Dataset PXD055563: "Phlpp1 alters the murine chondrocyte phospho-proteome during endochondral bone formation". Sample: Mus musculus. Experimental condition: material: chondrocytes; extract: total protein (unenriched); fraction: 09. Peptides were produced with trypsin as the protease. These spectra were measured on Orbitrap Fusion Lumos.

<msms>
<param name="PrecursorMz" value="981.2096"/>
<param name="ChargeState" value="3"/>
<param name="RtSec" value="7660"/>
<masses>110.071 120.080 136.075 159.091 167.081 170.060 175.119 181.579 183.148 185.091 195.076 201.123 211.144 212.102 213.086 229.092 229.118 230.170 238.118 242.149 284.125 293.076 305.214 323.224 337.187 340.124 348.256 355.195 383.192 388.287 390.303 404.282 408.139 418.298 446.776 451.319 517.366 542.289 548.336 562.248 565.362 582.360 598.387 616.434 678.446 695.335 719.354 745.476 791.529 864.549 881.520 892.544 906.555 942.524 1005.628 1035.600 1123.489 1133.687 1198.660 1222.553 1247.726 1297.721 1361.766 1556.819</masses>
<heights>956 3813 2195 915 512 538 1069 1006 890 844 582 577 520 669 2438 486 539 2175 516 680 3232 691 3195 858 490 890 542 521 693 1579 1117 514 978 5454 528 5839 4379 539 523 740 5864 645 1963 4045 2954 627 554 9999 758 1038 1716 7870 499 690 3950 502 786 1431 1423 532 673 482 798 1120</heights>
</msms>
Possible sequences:
* [TMTpro]-IVVEFLQNNPDAVYEDLINK[TMTpro] (99%)
PTMs: a TMTpro tag on the N-terminus and a TMTpro tag on K20; Elemental formula: C122[13C]14H215N27[15N]4O40; Explained intensity: 76%; Source protein: DNA (cytosine-5)-methyltransferase 1 (Dnmt1, P13864); Protein positions: 517-536; Observed mass: 2940.607 Da
Fragment annotation:
  120.080 F immonium
  136.075 Y immonium
  185.091 int(PD-CO)
  201.123 int(VE-CO)
  212.102 int(NP)
  213.086 int(PD)
  229.092 int(NN)
  229.118 int(VE)
  242.149 int(LQ)
  284.125 int(PDA)
  305.214 whole tag
  383.192 int(PDAV)
  390.303 a1+
  408.139 int(YED)
  418.298 b1+
  451.319 y1+
  517.366 b2+
  548.336 y2-NH3+
  565.362 y2+
  616.434 b3+
  678.446 y3+
  745.476 b4+
  791.529 y4+
  864.549 a5+
  892.544 b5+
  906.555 y5+
  1005.628 b6+
  1035.600 y6+
  1133.687 b7+
  1198.660 y7+
  1247.726 b8+
  1297.721 y8+
  1361.766 b9+
  1556.819 b11-NH3+